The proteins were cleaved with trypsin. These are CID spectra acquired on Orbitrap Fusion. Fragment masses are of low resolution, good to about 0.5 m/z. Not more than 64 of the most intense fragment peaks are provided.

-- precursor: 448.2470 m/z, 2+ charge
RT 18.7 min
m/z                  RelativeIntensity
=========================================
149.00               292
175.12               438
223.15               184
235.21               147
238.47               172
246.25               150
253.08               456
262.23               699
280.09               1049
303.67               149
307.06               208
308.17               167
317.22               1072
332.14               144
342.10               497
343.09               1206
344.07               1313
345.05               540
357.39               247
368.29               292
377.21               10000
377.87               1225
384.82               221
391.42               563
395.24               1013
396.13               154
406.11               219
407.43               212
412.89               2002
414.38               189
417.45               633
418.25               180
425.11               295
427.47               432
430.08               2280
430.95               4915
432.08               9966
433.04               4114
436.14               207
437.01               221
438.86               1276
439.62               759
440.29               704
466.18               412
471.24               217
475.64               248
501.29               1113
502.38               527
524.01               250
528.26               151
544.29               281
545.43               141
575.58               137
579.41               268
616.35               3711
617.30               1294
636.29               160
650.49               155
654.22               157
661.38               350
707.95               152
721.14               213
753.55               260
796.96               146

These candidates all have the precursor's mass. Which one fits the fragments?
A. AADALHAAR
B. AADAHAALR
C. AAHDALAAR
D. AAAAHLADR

Final answer: C, AAHDALAAR. Matched b and y fragment ions: 9 for A, 7 for B, 15 for C and 7 for D.

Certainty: 0.99
Annotated peaks:
175.12 → y_1
317.22 → y_3
430.08 → y_4
501.29 → y_5
616.35 → y_6
377.21 → y_7(2+)
412.89 → y_8(2+)
280.09 → b_3
395.24 → b_4
466.18 → b_5
579.41 → b_6
262.23 → b_3-H2O
396.13 → b_4 M+1
617.30 → y_6 M+1